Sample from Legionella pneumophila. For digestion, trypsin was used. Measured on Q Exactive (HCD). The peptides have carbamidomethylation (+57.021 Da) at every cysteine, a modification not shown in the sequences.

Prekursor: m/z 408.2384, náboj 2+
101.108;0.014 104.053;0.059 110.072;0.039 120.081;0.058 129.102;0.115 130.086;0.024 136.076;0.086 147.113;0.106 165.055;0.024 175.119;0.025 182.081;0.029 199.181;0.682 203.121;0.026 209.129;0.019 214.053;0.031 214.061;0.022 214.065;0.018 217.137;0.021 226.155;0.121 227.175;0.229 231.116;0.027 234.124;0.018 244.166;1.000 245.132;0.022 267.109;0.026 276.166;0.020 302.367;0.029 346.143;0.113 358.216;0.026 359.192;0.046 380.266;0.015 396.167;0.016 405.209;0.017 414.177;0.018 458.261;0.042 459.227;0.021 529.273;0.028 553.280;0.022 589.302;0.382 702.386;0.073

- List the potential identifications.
  * LIMVDPK - secure

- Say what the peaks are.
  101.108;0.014 [K immonium] 104.053;0.059 [M immonium] 110.072;0.039 [none] 120.081;0.058 [none] 129.102;0.115 [y1-H2O] 130.086;0.024 [y1-NH3] 136.076;0.086 [none] 147.113;0.106 [y1] 165.055;0.024 [none] 175.119;0.025 [none] 182.081;0.029 [none] 199.181;0.682 [a2] 203.121;0.026 [int. MV-CO] 209.129;0.019 [none] 214.053;0.031 [none] 214.061;0.022 [none] 214.065;0.018 [none] 217.137;0.021 [int. IM-CO] 226.155;0.121 [y2-H2O] 227.175;0.229 [b2] 231.116;0.027 [int. MV] 234.124;0.018 [none] 244.166;1.000 [y2] 245.132;0.022 [int. IM] 267.109;0.026 [none] 276.166;0.020 [none] 302.367;0.029 [none] 346.143;0.113 [int. MVD] 358.216;0.026 [b3] 359.192;0.046 [y3] 380.266;0.015 [none] 396.167;0.016 [none] 405.209;0.017 [none] 414.177;0.018 [none] 458.261;0.042 [y4] 459.227;0.021 [int. IMVD] 529.273;0.028 [none] 553.280;0.022 [none] 589.302;0.382 [y5] 702.386;0.073 [y6]

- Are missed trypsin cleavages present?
  No.

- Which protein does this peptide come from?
  DNA translocase FtsK (JBJ86_14875, A0A129WBF9), residues 479 to 485 (not unique: other genes encoding it, 4).

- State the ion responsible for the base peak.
  That's y2 at m/z 244.166, in other words the last 2 residues (PK), charge 1+.